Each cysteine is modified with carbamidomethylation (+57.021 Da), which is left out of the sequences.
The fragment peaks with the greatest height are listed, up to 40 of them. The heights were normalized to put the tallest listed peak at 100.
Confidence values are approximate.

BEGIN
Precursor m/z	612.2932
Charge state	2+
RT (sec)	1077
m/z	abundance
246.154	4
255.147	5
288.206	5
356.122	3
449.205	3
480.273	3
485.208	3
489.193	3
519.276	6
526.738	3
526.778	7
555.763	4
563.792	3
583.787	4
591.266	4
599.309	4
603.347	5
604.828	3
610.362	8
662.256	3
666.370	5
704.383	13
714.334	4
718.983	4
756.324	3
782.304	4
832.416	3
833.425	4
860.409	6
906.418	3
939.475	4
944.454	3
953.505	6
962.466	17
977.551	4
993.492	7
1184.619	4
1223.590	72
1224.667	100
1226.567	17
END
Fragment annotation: 288.206 -> y2; 519.276 -> y4; 704.383 -> y6; 833.425 -> y7; 962.466 -> y8; 583.787 -> y10^2; 944.454 -> y8-H2O; 1223.590 -> precursor
Best hit: GGFEEGKACLR
Confidence: probable, 90%
PTMs: only the fixed ones
Theoretical neutral mass: 1222.5765 Da
Matched intensity: 34%
Bonds covered: 6 of 10
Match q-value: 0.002
Source protein: Glutamine--tRNA ligase (glnS, Q8X9H8)
Protein's organism: Escherichia coli
Measured neutral mass: 1222.572 Da
Peptide ends: one end was not made by the enzyme
Order not shown by the fragments: G2-F3, G6-K7, A8-C9, L10-R11

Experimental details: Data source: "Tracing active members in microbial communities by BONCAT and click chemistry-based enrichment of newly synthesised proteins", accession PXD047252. Species listed for the study: Saccharomyces cerevisiae and Escherichia coli str. K-12 substr. W3110. Conditions of this sample: extract: newly synthesised protein eluate (amino acid-blocked streptavidin beads). For digestion, trypsin was used. Instrument for these spectra: Bruker Daltonics timsTOF series.